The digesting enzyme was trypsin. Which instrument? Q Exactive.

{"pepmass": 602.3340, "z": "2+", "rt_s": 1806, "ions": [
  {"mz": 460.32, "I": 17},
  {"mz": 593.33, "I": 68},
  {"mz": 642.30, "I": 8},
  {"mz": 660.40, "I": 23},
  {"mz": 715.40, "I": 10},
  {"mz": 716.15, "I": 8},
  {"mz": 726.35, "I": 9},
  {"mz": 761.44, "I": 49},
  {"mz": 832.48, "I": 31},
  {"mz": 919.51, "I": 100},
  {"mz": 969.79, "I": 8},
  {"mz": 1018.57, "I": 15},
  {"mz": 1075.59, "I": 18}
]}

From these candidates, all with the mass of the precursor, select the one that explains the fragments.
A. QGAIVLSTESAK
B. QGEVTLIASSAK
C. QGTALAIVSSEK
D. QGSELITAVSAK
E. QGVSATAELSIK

E. How many b and y ions does each candidate match? 2 for A, 2 for B, 2 for C, 2 for D and 7 for E.

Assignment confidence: 0.99
Ions assigned: {"y4": 460.32, "prec-H2O^2+": 593.33, "y6": 660.40, "b8-H2O": 726.35, "y7": 761.44, "y8": 832.48, "y9": 919.51, "y10": 1018.57, "y11": 1075.59}